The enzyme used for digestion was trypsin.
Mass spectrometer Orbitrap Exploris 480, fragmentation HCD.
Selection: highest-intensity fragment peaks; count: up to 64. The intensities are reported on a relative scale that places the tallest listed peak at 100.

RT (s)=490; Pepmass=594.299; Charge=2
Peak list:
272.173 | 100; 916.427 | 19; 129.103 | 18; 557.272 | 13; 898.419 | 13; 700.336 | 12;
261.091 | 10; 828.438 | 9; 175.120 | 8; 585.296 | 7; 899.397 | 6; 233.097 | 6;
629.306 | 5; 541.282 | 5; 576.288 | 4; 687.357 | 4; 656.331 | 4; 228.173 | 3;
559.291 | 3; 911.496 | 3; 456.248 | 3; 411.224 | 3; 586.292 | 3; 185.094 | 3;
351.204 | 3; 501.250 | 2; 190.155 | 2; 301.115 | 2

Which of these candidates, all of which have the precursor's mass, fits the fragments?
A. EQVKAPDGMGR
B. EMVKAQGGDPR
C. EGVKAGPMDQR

The answer is B, EMVKAQGGDPR. Matched b and y ion counts: 1 for A, 10 for B and 1 for C.

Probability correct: 0.99
Fragment annotation:
175.120 y1
228.173 internal VK
233.097 a2
261.091 b2
272.173 y2
501.250 y5
541.282 b5-H2O
559.291 b5
585.296 precursor-H2O 2+
629.306 y6
687.357 b6
700.336 y7
828.438 y8
898.419 b9-H2O
899.397 b9-NH3
916.427 b9